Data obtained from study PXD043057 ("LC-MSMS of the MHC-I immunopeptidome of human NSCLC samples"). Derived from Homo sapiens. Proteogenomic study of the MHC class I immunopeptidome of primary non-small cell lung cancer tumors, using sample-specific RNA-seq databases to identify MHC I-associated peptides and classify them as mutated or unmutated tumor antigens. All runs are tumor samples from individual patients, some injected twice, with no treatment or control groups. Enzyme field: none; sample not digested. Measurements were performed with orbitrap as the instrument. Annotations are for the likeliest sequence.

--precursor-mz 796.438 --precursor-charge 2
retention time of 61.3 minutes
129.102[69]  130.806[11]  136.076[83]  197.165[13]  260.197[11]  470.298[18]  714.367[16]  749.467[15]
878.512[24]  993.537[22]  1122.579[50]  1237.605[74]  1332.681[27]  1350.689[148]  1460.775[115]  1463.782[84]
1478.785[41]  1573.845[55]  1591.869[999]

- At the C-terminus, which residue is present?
  Leucine or isoleucine, i.e. L/I.

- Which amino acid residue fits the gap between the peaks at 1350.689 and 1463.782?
  Measured gap 113.093 versus residue mass 113.084: a match to leucine or isoleucine (L/I).

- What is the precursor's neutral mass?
  Using (m/z − 1.00728) × 2, the mass is 1590.861 Da.

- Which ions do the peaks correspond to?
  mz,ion
260.197,y2+
749.467,y6+
878.512,y7+
993.537,y8+
1122.579,y9+
1237.605,y10+
1350.689,y11+
1463.782,y12+
470.298,b4+
714.367,b6+
1332.681,b11+
1460.775,b12+
1591.869,p+
136.076,imm. Y

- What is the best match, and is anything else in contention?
  1. KLLDEDEIRGYKL - 99%